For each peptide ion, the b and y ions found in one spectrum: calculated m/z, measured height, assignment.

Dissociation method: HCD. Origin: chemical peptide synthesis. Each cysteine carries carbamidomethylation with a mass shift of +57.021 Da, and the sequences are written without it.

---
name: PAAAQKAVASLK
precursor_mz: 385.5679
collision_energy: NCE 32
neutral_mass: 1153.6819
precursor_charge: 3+
ions:
  147.113: 64  # y1
  169.097: 52  # b2
  240.134: 100  # b3
  260.197: 27  # y2
  284.166: 2  # b6²⁺
  311.171: 67  # b4
  319.685: 12  # b7²⁺
  347.229: 32  # y3
  358.737: 6  # y7²⁺
  369.219: 2  # b8²⁺
  418.266: 53  # y4
  422.766: 3  # y8²⁺
  439.230: 19  # b5
  448.253: 2  # b10²⁺
  458.285: 20  # y9²⁺
  493.803: 21  # y10²⁺
  517.334: 55  # y5
  529.322: 29  # y11²⁺
  567.325: 8  # b6
  588.372: 72  # y6
  638.362: 6  # b7
  716.466: 28  # y7
  844.525: 5  # y8
  915.562: 6  # y9

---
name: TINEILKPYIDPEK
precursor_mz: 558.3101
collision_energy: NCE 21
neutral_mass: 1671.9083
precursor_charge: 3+
ions:
  147.113: 1  # y1
  215.139: 31  # b2
  244.621: 1  # y4²⁺
  276.155: 1  # y2
  301.163: 1  # y5²⁺
  329.182: 3  # b3
  373.208: 10  # y3
  406.747: 1  # b7²⁺
  431.221: 7  # y7²⁺
  455.274: 1  # b8²⁺
  458.225: 3  # b4
  488.235: 1  # y4
  495.269: 4  # y8²⁺
  536.805: 1  # b9²⁺
  551.811: 5  # y9²⁺
  571.309: 2  # b5
  593.348: 1  # b10²⁺
  601.319: 1  # y5
  608.353: 7  # y10²⁺
  650.861: 1  # b11²⁺
  672.874: 7  # y11²⁺
  684.393: 2  # b6
  729.896: 100  # y12²⁺
  763.909: 1  # b13²⁺
  764.383: 1  # y6
  786.438: 3  # y13²⁺
  812.488: 1  # b7
  861.435: 4  # y7
  989.530: 1  # y8
  1072.604: 1  # b9
  1102.614: 1  # y9
  1215.698: 1  # y10

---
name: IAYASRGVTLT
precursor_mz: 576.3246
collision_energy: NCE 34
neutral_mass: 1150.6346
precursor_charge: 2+
ions:
  120.066: 39  # y1
  185.128: 72  # b2
  233.150: 20  # y2
  334.197: 2  # y3
  348.192: 15  # b3
  409.730: 1  # b8²⁺
  419.229: 2  # b4
  460.253: 3  # b9²⁺
  484.264: 3  # y9²⁺
  646.388: 5  # y6
  662.362: 3  # b6
  719.383: 4  # b7
  733.420: 35  # y7
  804.457: 51  # y8
  818.452: 16  # b8
  919.500: 48  # b9
  967.521: 100  # y9
  1032.584: 10  # b10
  1038.558: 54  # y10

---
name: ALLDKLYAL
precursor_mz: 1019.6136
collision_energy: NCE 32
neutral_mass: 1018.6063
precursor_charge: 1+
ions:
  185.128: 36  # b2
  298.213: 17  # b3
  413.239: 34  # b4
  541.334: 27  # b5
  607.381: 12  # y5
  654.419: 100  # b6
  817.482: 44  # b7
  888.519: 33  # b8

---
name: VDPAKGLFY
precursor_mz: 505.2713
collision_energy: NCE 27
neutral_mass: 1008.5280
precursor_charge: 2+
ions:
  182.081: 10  # y1
  215.103: 20  # b2
  312.155: 1  # b3
  329.150: 3  # y2
  383.193: 1  # b4
  398.224: 100  # y7²⁺
  414.734: 1  # b8²⁺
  455.737: 2  # y8²⁺
  499.255: 1  # y4
  511.287: 1  # b5
  568.309: 1  # b6
  627.350: 2  # y5
  681.393: 1  # b7
  698.387: 2  # y6
  795.440: 28  # y7
  828.461: 3  # b8
  910.467: 3  # y8

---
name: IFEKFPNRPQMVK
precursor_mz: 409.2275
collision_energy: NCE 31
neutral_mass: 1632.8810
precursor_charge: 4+
ions:
  147.113: 54  # y1
  246.181: 12  # y2
  261.160: 5  # b2
  323.848: 3  # y8³⁺
  372.871: 4  # y9³⁺
  377.222: 7  # y3
  415.569: 5  # y10³⁺
  436.742: 8  # y7²⁺
  485.269: 100  # y8²⁺
  505.280: 6  # y4
  507.606: 15  # y12³⁺
  558.803: 54  # y9²⁺
  602.333: 9  # y5
  622.850: 26  # y10²⁺
  629.341: 2  # b10²⁺
  687.372: 13  # y11²⁺
  758.434: 3  # y6
  969.530: 42  # y8
  1116.598: 8  # y9

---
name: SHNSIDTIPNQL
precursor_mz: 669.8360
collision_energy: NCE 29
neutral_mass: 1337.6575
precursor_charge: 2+
ions:
  132.102: 2  # y1
  225.098: 10  # b2
  260.160: 17  # y2
  374.203: 8  # y3
  378.170: 1  # b7²⁺
  426.173: 7  # b4
  434.712: 1  # b8²⁺
  471.256: 100  # y4
  483.238: 1  # b9²⁺
  539.257: 9  # b5
  540.259: 2  # b10²⁺
  584.340: 3  # y5
  604.289: 6  # b11²⁺
  626.320: 1  # y11²⁺
  654.284: 10  # b6
  755.332: 19  # b7
  868.416: 51  # b8
  965.469: 1  # b9
  1079.512: 3  # b10
  1207.570: 1  # b11

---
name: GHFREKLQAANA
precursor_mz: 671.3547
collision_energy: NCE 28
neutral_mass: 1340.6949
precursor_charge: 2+
ions:
  195.088: 23  # b2
  204.098: 15  # y2
  346.172: 12  # y4
  474.231: 10  # y5
  498.772: 18  # b8²⁺
  534.291: 36  # b9²⁺
  569.809: 100  # b10²⁺
  626.831: 65  # b11²⁺
  755.395: 15  # b6
  868.479: 13  # b7
  996.537: 18  # b8

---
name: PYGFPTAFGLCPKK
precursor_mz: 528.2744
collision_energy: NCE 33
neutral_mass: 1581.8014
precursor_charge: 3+
ions:
  147.113: 21  # y1
  261.123: 18  # b2
  266.649: 2  # y4²⁺
  275.208: 11  # y2
  318.145: 20  # b3
  323.191: 3  # y5²⁺
  351.702: 10  # y6²⁺
  372.261: 61  # y3
  425.236: 31  # y7²⁺
  460.755: 6  # y8²⁺
  465.213: 67  # b4
  511.279: 3  # y9²⁺
  532.291: 37  # y4
  559.805: 51  # y10²⁺
  562.266: 5  # b5
  633.339: 7  # y11²⁺
  661.850: 5  # y12²⁺
  663.314: 14  # b6
  702.397: 100  # y6
  734.351: 29  # b7
  743.382: 4  # y13²⁺
  849.465: 60  # y7
  920.502: 27  # y8
  1021.550: 9  # y9
  1118.603: 13  # y10